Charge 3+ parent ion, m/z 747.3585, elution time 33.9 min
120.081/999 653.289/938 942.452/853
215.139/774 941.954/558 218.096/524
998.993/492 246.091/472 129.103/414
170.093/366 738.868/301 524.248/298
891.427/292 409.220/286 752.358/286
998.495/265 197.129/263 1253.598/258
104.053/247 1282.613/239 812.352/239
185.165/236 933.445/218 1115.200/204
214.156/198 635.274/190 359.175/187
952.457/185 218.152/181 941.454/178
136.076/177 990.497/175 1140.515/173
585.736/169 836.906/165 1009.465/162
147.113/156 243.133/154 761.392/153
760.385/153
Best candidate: NMITGASQADAAVLVVNVDDAK with a calcium ion in place of two protons (+37.947 Da); the site is not settled
Confidence in the match: 40%
Also possible: another sequence or form - 60%
Neutral mass: 2239.054 Da
Fragment annotation:
- 104.05: immonium M
- 129.10: y1-H2O
- 147.11: y1
- 218.10: a2
- 218.15: y2
- 246.09: b2
- 359.18: b3
- 760.39: y7
- 941.45: y19++

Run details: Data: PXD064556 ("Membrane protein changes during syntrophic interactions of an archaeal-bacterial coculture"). The study covers Nitratidesulfovibrio vulgaris str. Hildenborough and Methanococcus maripaludis S2. Sample conditions: treatment: monoculture; material: whole cells; medium: CCMA medium, anaerobic, 37 °C; time: stationary phase. Proteins were subjected to digestion with trypsin. The instrument was Orbitrap Exploris 480, and the fragmentation method was HCD.